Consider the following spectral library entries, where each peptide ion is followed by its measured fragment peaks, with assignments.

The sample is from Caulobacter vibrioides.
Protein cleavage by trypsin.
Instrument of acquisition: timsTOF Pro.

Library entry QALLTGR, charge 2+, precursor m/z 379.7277
161.44 12
232.14 5 y2
264.98 4
275.84 4
278.90 5
288.83 7
292.90 5
295.17 4
301.83 6
315.18 11
316.16 6
333.19 51 y3
367.14 5
370.72 9 parent-H2O^2
375.23 4
398.27 5
409.26 4
428.26 6 y4-H2O
446.25 7
446.27 100 y4
448.27 5
493.27 5
522.31 7
524.25 6
531.28 5
542.33 5 y5-NH3
544.25 5
552.38 7
559.35 81 y5
559.39 7
560.34 9
560.37 13
569.34 7
591.34 4
603.34 5
630.38 33 y6
631.30 7
631.40 4
637.33 6
646.35 10
Match confidence: 0.98

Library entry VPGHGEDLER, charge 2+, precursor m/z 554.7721
281.11 2
292.14 2 internal-PGH
358.16 2
362.20 2
391.20 2 b4
417.24 3
417.25 2 y3
430.69 2
439.20 6
449.78 2
456.11 2
461.71 2
487.23 2
505.24 57 y9^2
524.74 2
532.27 5 y4
537.24 2
545.77 5 parent-H2O^2
546.27 9 parent-NH3^2
593.23 3 internal-PGHGED
661.32 3 y5
692.30 2 b7
693.31 3
695.84 2
703.36 2
718.33 28 y6
718.35 8
805.38 3 b8
835.35 3
855.39 35 y7
877.38 5
877.41 2
912.39 4
912.41 49 y8
934.42 3 b9
991.45 4 y9-H2O
1009.44 5
1009.46 92 y9
1009.49 4
1108.53 100 parent
Match confidence: 0.99